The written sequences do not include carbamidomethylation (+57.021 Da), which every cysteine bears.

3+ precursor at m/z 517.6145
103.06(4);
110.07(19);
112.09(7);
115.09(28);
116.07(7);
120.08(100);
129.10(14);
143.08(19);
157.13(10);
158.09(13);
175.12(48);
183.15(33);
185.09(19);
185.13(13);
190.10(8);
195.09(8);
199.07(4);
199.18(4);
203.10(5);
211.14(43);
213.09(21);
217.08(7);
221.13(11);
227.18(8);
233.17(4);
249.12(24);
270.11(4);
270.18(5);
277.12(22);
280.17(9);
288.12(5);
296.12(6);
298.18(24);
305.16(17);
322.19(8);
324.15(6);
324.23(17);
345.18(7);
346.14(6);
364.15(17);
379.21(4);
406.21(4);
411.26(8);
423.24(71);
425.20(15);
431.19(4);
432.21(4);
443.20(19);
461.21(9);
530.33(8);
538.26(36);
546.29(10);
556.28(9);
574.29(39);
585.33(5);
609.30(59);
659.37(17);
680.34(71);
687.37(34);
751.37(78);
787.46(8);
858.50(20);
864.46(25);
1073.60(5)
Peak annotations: 175.12 y1 +R, 322.19 y2 +F, 423.24 y3 +T, 538.26 y4 +D, 609.30 y5 +A, 680.34 y6 +A, 751.37 y7 +A, 864.46 y8 +L, 277.12 b2 +FE, 364.15 b3 +S, 461.21 b4 +P, 574.29 b5 +I, 687.37 b6 +I, 158.09 y1-17, 305.16 y2-17, 406.21 y3-17, 1073.60 y10-17, 585.33 y11-18(2+), 346.14 b3-18, 556.28 b5-18, 249.12 a2, 546.29 a5, 115.09 internal AA-28, 143.08 internal AA, 157.13 internal LA-28, 183.15 internal PI-28, 185.09 internal SP, 185.13 internal LA, 199.07 internal ES-18, 199.18 internal II-28, 211.14 internal PI, 217.08 internal ES, 227.18 internal II, 270.11 internal ADT-18, 280.17 internal SPI-18, 288.12 internal ADT, 298.18 internal SPI, 324.23 internal PII, 411.26 internal SPII, 112.09 imm R-17, 120.08 imm F
Proposed sequence: FESPIILAAADTFR
Confidence: firm
Modifications: none; Theoretical neutral mass: 1549.8140 Da; Precursor mass error: +4.9 ppm; Explained intensity: 81%; Backbone bonds with an ion: 12 of 13; Protein: Signal recognition particle-docking protein FtsY (HMPREF9195_01716, A0AA87NNT8); Residues: 116-129; Precursor neutral mass: 1549.822 Da
Another precursor seems to contribute: HGFTPFITPDVAKEEILR (4+, m/z 518.28): 195.09 b2, 443.20 b4, 530.33 y4, 787.46 y6, 858.50 y7

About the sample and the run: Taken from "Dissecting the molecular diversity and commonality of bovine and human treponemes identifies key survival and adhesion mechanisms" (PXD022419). Conditions of this sample: organism: Treponema sp. T19; material: cell pellet. Proteolysis was carried out with trypsin. The experiment used Q Exactive as its mass spectrometer.